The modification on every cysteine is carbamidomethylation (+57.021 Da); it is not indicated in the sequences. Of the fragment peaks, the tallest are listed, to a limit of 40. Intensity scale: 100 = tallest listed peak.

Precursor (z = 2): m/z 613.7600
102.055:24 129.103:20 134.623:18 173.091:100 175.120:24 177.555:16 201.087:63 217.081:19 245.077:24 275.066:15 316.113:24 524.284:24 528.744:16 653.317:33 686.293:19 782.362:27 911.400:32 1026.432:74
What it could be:
- AEDEEETTFR | 99%
Chemical formula: C50H75N13O23 | Monoisotopic mass: 1225.5099 Da | Explained intensity: 82% | Bond coverage: 6 of 9 | Precursor neutral mass: 1225.505 Da
Ions assigned:
102.055 24 imm E
129.103 20 ?
134.623 18 ?
173.091 100 a2
175.120 24 y1
177.555 16 ?
201.087 63 b2
217.081 19 int. ED-CO
245.077 24 int. ED
275.066 15 ?
316.113 24 b3
524.284 24 y4
528.744 16 ?
653.317 33 y5
686.293 19 ?
782.362 27 y6
911.400 32 y7
1026.432 74 y8

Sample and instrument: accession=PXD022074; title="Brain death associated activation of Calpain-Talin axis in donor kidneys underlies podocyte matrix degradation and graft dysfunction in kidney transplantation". Sample origin: Homo sapiens. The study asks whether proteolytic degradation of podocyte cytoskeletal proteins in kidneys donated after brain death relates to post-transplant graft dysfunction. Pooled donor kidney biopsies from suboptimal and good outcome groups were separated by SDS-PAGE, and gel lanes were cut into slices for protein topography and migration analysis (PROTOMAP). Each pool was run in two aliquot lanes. Sample details: run type: fraction series; material: kidney cortex biopsy, pooled; fraction: gel slice 23. Proteins were subjected to digestion with trypsin. Recorded on Q Exactive HF.